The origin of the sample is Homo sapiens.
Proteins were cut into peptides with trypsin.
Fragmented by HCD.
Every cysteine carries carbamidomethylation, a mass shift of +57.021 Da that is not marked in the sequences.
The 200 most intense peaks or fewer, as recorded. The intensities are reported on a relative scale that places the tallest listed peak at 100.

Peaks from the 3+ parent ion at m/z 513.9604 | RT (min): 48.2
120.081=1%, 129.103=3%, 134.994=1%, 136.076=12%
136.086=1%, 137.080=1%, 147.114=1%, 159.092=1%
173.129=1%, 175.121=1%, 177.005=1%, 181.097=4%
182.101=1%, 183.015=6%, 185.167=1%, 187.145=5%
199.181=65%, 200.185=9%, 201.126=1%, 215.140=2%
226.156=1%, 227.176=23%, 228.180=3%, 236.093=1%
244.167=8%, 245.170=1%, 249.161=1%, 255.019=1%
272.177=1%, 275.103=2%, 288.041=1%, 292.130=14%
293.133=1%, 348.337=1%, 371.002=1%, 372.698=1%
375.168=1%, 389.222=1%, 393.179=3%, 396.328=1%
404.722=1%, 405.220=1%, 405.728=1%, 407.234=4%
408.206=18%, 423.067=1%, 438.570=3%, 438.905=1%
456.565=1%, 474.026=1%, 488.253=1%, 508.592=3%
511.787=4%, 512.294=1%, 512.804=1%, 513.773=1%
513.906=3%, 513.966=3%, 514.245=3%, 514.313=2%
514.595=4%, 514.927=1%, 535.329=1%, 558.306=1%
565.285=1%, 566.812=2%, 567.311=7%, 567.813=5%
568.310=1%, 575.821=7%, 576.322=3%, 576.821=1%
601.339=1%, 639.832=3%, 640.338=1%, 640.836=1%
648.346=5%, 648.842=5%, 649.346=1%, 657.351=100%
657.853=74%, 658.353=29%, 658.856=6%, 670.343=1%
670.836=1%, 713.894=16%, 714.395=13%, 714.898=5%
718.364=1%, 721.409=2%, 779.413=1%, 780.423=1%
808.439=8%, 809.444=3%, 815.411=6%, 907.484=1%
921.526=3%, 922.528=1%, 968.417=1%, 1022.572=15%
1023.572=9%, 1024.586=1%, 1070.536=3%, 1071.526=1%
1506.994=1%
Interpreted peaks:
- 147.114: y1 +K
- 244.167: y2 +P
- 407.234: y3 +Y
- 535.329: y4 +K
- 721.409: y5 +W
- 808.439: y6 +S
- 404.722: y6 2+
- 921.526: y7 +L
- 1022.572: y8 +T
- 511.787: y8 2+
- 575.821: y9 2+ +Q
- 657.351: y10 2+ +Y
- 438.570: y10 3+
- 713.894: y11 2+ +I
- 227.176: b2 +LI
- 129.103: y1-H2O
- 226.156: y2-H2O
- 389.222: y3-H2O
- 566.812: y9-H2O 2+
- 567.311: y9-NH3 2+
- 648.346: y10-H2O 2+
- 601.339: b5-H2O
- 199.181: a2
- 173.129: internal-LS-CO
- 187.145: internal-TL-CO
- 201.126: internal-LS
- 215.140: internal-TL
- 292.130: internal-YQ
- 375.168: internal-YQT-H2O
- 393.179: internal-YQT
- 488.253: internal-TLSW
- 136.076: Imm-Y
- 159.092: Imm-W
- 137.080: Imm-Y 13C
- 200.185: a2 13C
- 228.180: b2 13C
- 245.170: y2 13C
- 293.133: internal-YQ 13C
- 405.220: y6 2+ 13C
- 438.905: y10 3+ 13C
- 567.813: y9-NH3 2+ 13C
- 568.310: y9-NH3 2+ 13C2
- 576.322: y9 2+ 13C
- 576.821: y9 2+ 13C2
- 648.842: y10-H2O 2+ 13C
- 649.346: y10-H2O 2+ 13C2
- 657.853: y10 2+ 13C
- 658.353: y10 2+ 13C2
- 658.856: y10 2+ 13C3
- 714.395: y11 2+ 13C
- 714.898: y11 2+ 13C2
- 809.444: y6 13C
- 922.528: y7 13C
- 1023.572: y8 13C
Peptide candidates:
  LIYQTLSWKYPK (secure, 99%)
PTMs: none
Molecular formula: C76H114N16O18
Calculated mass: 1538.8497 Da
Bonds covered: 11 of 11
Protein's organism: Homo sapiens
Observed mass: 1538.859 Da